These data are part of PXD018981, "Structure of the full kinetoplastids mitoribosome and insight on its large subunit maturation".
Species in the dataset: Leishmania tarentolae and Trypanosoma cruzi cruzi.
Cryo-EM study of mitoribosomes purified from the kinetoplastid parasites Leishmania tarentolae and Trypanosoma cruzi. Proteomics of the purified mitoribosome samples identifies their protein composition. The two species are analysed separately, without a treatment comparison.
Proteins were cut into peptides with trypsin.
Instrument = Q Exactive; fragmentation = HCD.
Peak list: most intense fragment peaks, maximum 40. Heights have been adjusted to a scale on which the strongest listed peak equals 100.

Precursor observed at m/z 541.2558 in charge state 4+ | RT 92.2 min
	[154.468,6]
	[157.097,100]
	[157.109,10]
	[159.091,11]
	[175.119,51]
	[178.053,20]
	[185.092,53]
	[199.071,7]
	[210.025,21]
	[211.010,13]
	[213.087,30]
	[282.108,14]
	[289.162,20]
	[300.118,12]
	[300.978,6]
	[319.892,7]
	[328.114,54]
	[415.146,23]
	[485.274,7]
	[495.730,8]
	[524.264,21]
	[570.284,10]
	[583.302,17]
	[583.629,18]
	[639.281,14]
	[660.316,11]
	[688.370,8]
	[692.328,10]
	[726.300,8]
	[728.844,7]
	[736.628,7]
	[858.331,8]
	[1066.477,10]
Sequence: SPDDHRDSLASSVRDWYR
Est. probability: 90%
Elemental formula: C91H136N30O32 | Calculated mass: 2160.9937 Da | Share of listed intensity explained: 64% | Bond coverage: 7 of 17 | Protein: Pentacotripeptide-repeat region of PRORP domain-containing protein (LtaPh_2017200, A0A640KET7) | Residues: 958-975 | Order taken from the database: H5-L9, A10-D15, W16-Y17
Marked peaks: 175.12 [y1], 524.26 [y3], 570.28 [y9^2+], 692.33 [y17^3+], 185.09 [b2], 300.12 [b3], 415.15 [b4], 157.11 [y1-18], 282.11 [b3-18], 157.10 [a2], 213.09 [internal PD], 328.11 [internal PDD], 159.09 [W immonium]